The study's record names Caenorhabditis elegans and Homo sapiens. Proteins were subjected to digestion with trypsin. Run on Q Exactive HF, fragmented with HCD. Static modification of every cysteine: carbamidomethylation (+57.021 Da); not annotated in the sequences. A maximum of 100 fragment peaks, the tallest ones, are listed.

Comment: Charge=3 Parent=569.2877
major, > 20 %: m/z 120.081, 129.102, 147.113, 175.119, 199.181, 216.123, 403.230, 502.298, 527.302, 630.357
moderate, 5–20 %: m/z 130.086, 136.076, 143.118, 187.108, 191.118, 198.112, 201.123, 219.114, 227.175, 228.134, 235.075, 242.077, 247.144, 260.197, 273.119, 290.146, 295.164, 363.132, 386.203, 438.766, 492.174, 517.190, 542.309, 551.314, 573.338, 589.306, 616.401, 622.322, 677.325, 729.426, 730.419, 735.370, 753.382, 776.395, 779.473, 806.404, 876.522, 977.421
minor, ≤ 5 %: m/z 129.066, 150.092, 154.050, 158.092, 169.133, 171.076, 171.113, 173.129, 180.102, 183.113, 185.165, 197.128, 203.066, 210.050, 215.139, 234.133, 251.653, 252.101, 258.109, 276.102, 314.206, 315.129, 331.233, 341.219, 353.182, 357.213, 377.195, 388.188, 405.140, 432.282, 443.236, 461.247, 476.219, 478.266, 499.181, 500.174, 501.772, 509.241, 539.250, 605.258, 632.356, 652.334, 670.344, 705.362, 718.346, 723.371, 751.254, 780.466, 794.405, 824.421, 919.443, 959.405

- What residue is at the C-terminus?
  Arginine, symbol R.

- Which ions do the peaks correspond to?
  y1-NH3 at 158.092, y1 at 175.119, a2 at 199.181, b2 at 227.175, int(VGA) at 228.134, y4++ at 251.653, y2-NH3 at 273.119, y2 at 290.146, b3 at 314.206, int(QEG) at 315.129, int(GAVL) at 341.219, int(SM(+15.99)Q) at 363.132, y3-NH3 at 386.203, y3 at 403.230, b4-H2O at 443.236, b4 at 461.247, int(ISM(+15.99)Q) at 476.219, int(SM(+15.99)QE) at 492.174, y4 at 502.298, y5 at 573.338, b5 at 589.306, y6 at 630.357, b6 at 718.346, y7 at 729.426, b9-H2O at 959.405, b9 at 977.421

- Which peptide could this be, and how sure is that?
  1) IISM(+15.99)QEGSDVGAVLDR	very high

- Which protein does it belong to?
  arginine kinase (CELE_F32B5.1, O01854, Caenorhabditis elegans), residues 301 to 316; it is shared, with other genes numbering 1.

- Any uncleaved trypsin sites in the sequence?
  It has none.